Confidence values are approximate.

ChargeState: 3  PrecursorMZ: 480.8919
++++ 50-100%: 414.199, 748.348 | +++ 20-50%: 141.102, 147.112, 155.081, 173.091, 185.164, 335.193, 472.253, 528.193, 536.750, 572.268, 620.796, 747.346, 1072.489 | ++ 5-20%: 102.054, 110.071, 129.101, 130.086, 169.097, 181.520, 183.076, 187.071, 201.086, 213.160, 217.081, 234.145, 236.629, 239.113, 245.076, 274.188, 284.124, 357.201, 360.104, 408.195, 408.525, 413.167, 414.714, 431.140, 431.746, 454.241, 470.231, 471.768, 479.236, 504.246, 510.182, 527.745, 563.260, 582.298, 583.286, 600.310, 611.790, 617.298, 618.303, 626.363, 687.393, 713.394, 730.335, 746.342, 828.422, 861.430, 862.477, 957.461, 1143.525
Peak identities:
  102.054 a1
  110.071 immonium H
  129.101 y1-H2O
  130.086 y1-NH3
  141.102 int. AP-CO
  147.112 y1
  169.097 int. AP
  173.091 a2
  183.076 b2-H2O
  187.071 int. AD
  201.086 b2
  217.081 int. DE-CO
  234.145 y2
  236.629 y4(2+)
  239.113 int. HT
  245.076 int. DE
  284.124 int. PAD
  335.193 y3
  357.201 y6(2+)
  360.104 int. DED
  413.167 int. PADE
  414.199 y11(3+)
  414.714 y7(2+)
  431.140 int. ADED
  454.241 y4-H2O
  470.231 y8-H2O(2+)
  472.253 y4
  479.236 y8(2+)
  527.745 y9-H2O(2+)
  528.193 int. PADED
  536.750 y9(2+)
  563.260 y10-H2O(2+)
  572.268 y10(2+)
  582.298 y5-H2O
  583.286 y5-NH3
  600.310 y5
  611.790 y11-H2O(2+)
  620.796 y11(2+)
  713.394 y6
  828.422 y7
  957.461 y8
  1072.489 y9
  1143.525 y10
Suggested sequence: EAPADEDLQHTSK (99%)
Precursor mass error: +0.7 ppm
Explained intensity: 73%
Cleavages seen: 11 of 12
Source protein: RNA recognition motif-containing protein (TGME49_291930, A0A125YWS3)
Taxon: Toxoplasma gondii
Observed mass: 1439.654 Da
Order taken from the database: E1-A2

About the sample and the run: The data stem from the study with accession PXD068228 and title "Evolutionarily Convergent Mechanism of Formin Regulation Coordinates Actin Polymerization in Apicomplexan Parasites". Species of origin: Toxoplasma gondii ME49. Peptides were produced with trypsin as the protease. Recorded on Orbitrap Eclipse.